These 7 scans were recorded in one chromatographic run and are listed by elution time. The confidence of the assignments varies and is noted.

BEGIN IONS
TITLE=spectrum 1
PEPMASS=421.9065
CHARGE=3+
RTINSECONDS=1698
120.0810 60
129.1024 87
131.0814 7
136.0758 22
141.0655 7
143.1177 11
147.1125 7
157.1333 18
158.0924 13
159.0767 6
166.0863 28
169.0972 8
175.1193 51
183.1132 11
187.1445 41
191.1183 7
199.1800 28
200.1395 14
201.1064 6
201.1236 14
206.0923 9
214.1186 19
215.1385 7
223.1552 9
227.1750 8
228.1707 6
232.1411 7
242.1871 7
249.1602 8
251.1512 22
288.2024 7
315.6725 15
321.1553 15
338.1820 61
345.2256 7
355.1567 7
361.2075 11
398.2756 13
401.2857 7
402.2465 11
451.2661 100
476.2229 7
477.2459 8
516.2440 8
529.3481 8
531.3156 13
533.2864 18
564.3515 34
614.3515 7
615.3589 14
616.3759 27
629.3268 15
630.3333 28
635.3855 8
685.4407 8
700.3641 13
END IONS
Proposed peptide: LKGGASDALLYR - near certain
Modified residues: none | Error: -0.5 ppm | Intensity explained: 33% | Order not shown by the fragments: L1-K2, G3-D7
Peak annotations:
136.0758 imm. Y
158.0924 y1-NH3
175.1193 y1
242.1871 b2
321.1553 y2-NH3
338.1820 y2
451.2661 y3
564.3515 y4
629.3268 b7
635.3855 y5
700.3641 b8

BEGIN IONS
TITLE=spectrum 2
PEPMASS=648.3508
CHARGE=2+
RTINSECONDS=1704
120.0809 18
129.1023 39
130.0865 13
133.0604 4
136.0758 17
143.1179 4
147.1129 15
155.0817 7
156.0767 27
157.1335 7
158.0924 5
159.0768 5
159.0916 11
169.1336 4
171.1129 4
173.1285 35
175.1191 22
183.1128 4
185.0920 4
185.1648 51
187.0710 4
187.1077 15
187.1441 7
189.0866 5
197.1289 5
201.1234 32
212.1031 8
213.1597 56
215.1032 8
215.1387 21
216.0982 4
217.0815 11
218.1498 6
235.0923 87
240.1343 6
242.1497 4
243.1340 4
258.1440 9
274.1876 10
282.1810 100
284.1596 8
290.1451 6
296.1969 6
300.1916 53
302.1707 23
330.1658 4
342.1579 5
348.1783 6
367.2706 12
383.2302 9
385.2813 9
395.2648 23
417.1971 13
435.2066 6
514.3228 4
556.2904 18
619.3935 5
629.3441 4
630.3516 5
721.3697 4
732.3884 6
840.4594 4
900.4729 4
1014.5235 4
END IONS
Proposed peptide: ALPGGPAGGTGELAK - likely
Peak annotations:
129.1023 y1-H2O
130.0865 y1-NH3
147.1129 y1
157.1335 a2
201.1234 y2-NH3
212.1031 internal-PGG
216.0982 internal-GGT
218.1498 y2
282.1810 b3
556.2904 y13^2
732.3884 y8
900.4729 y10
1014.5235 y12

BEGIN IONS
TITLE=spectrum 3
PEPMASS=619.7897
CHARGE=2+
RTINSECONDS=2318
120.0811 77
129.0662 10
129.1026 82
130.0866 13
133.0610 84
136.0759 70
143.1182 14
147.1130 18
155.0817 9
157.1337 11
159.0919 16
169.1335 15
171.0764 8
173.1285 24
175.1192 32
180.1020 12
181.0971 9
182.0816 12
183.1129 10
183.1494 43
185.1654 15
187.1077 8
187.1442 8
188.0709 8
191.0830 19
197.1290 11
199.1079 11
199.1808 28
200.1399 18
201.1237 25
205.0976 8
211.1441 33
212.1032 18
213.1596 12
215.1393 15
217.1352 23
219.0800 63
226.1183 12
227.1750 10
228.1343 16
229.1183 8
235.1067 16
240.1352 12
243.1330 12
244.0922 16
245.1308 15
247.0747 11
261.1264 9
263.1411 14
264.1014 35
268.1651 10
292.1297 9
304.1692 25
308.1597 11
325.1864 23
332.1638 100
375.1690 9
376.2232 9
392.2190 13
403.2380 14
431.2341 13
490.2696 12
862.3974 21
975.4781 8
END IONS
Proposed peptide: DFKVDQEIMN - likely
Peak annotations:
120.0811 imm. F
133.0610 y1
235.1067 a2
247.0747 y2-NH3
264.1014 y2
490.2696 b4
862.3974 b7
975.4781 b8

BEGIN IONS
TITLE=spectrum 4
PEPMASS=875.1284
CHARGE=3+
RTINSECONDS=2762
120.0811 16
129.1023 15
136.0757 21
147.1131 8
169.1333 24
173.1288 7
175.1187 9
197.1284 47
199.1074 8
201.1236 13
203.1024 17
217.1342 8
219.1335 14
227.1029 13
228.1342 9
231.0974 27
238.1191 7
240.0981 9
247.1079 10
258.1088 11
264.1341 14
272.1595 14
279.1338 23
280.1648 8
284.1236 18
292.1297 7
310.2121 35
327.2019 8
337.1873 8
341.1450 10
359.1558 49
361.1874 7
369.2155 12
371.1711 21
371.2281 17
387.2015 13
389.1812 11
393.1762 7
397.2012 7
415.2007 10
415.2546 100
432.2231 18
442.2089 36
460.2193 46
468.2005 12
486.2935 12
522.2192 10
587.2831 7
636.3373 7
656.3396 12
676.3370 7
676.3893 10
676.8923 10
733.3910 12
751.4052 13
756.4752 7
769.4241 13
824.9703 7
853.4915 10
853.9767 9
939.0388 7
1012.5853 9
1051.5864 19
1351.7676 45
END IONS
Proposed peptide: TEQYPEGLGPTVPELGAQGIRPVSK - very likely
Modified residues: none | Error: -0.7 ppm | Intensity explained: 31% | Order not shown by the fragments: T1-E2, P5-L8, P10-V12, P13-L15, G16-Q18, G19-S24
Peak annotations:
129.1023 y1-H2O
136.0757 imm. Y
147.1131 y1
203.1024 a2
228.1342 internal-GLG
231.0974 b2
284.1236 internal-PEG
341.1450 b3-H2O
359.1558 b3
369.2155 internal-LGPT
389.1812 internal-QYP
522.2192 b4
676.3893 y13^2
676.8923 y13^2 13C
756.4752 y7
824.9703 y16^2
853.4915 y17^2
1012.5853 y10
1051.5864 y21^2
1351.7676 y13

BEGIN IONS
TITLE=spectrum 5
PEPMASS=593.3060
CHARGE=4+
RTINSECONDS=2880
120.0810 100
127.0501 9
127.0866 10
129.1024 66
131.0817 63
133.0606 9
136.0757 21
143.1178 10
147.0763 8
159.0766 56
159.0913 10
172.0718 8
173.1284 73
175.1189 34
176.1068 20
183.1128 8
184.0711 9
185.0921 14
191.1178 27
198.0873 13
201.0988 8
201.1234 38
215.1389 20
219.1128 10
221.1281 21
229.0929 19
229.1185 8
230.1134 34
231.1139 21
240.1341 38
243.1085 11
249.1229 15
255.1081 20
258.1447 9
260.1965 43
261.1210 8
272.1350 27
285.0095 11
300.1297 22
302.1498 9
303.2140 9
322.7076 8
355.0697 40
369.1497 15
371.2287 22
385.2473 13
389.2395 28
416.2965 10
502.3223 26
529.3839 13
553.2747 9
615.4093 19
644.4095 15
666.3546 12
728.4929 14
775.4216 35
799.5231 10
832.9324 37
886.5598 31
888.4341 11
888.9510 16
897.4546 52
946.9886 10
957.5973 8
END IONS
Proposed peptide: SAAFTVEN(+0.98)GSTIRFEDDLIKR - near certain
Modified residues: deamidation on N8 | Error: +3.6 ppm | Intensity explained: 33% | Order not shown by the fragments: S1-A2, F4-T5, G9-D16
Peak annotations:
120.0810 imm. F
131.0817 a2
159.0766 b2
175.1189 y1
230.1134 b3
303.2140 y2
322.7076 y5^2
416.2965 y3
529.3839 y4
644.4095 y5
775.4216 y13^2
832.9324 y14^2
897.4546 y15^2
946.9886 y16^2

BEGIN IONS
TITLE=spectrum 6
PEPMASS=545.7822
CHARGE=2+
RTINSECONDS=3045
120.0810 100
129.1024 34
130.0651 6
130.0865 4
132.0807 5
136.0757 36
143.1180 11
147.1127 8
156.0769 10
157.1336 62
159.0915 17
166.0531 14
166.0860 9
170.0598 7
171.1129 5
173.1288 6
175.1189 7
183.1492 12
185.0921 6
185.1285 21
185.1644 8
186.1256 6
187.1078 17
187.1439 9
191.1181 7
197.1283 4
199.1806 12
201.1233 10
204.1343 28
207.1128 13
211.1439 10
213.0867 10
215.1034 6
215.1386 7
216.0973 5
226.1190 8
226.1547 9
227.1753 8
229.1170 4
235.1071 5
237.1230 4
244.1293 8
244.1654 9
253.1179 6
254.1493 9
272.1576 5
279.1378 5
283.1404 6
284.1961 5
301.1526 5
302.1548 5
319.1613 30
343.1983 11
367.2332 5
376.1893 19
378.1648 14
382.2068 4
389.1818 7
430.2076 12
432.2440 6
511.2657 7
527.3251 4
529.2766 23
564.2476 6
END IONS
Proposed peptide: ALVDKWPDF - toss-up
Peak annotations:
120.0810 imm. F
157.1336 a2
159.0915 imm. W
166.0860 y1
185.1285 b2
284.1961 b3
343.1983 internal-VDK
378.1648 y3
430.2076 internal-DKW
527.3251 b5
529.2766 internal-VDKW
564.2476 y4

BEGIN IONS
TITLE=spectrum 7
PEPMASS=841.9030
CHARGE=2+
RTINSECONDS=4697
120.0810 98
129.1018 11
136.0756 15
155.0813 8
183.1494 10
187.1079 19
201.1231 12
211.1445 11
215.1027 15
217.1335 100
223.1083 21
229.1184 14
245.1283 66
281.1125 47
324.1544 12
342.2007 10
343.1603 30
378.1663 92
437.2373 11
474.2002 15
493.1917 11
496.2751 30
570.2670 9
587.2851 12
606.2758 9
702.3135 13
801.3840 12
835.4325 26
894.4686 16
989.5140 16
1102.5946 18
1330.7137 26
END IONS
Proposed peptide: DVQMLDVYDLIPFD - near certain
Modified residues: none | Error: +0.3 ppm | Intensity explained: 74% | Order not shown by the fragments: D1-V2, Y8-I11, F13-D14
Peak annotations:
120.0810 imm. F
136.0756 imm. Y
183.1494 internal-IP-CO
187.1079 a2
201.1231 internal-LD-CO
211.1445 internal-IP
215.1027 b2
217.1335 internal-PF-CO
229.1184 internal-LD
245.1283 internal-PF
281.1125 y2
342.2007 internal-DLI
343.1603 b3
378.1663 y3
474.2002 b4
493.1917 internal-DVYD
587.2851 b5
702.3135 b6
801.3840 b7

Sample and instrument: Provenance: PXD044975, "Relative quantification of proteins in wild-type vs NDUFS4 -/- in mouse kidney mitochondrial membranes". The sample was sourced from Mus musculus. Kidney mitochondrial membranes (20 µg) digested with trypsin in 0.5% deoxycholate for 48 h; deoxycholate removed by ethyl acetate extraction; nano C18 reverse-phase LC, 84 min gradient; Q Exactive Plus, HCD top-10 DDA, label-free. Conditions of this sample: material: kidney mitochondrial membranes; genotype: Ndufs4 knockout (-/-); health: Leigh syndrome model; time: age 4-5 weeks. Cleaved with trypsin. Fragmentation technique: HCD.